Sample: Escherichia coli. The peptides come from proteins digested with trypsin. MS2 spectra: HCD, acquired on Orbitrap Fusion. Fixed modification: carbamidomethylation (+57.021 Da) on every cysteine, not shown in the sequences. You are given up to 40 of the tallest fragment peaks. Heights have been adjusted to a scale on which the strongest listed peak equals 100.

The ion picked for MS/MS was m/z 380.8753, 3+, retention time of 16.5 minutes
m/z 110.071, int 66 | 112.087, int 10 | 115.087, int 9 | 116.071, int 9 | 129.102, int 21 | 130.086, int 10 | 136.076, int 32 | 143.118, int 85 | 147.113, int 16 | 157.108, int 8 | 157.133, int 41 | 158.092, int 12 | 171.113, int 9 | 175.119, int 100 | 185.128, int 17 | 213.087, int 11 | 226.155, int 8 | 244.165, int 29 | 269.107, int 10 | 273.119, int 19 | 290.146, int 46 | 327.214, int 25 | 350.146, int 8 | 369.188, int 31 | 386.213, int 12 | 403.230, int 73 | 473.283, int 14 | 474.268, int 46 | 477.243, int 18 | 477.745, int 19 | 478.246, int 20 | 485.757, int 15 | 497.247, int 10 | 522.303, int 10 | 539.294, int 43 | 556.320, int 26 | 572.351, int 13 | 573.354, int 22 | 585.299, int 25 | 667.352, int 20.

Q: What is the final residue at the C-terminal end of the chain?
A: Arginine (R)

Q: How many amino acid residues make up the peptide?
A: Peptide length = 10 residues.

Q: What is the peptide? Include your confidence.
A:
  GIRPDQALDR (near certain)

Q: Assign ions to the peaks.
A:
mz,ion
175.119,y(1)
290.146,y(2)
403.230,y(3)
474.268,y(4)
485.757,y(8)^2
171.113,b(2)
327.214,b(3)
539.294,b(5)
667.352,b(6)
157.108,y(1)-H2O
158.092,y(1)-NH3
273.119,y(2)-NH3
585.299,y(5)-NH3
477.243,y(8)-NH3^2
143.118,a(2)
157.133,int. AL-CO
185.128,int. AL
213.087,int. PD
369.188,int. RPD
497.247,int. RPDQ
112.087,immonium R-NH3
477.745,y(8)-NH3^2 13C
478.246,y(8)-NH3^2 13C2

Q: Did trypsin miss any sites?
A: The peptide contains none.

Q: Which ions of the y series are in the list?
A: y1, y2, y3, y4 and y8.

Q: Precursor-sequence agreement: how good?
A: The theoretical m/z is 380.8755, which gives an error of -0.6 ppm.

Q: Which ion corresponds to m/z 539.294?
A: Assignment for m/z 539.294: b(5), i.e. the first 5 residues (GIRPD), charge 1+.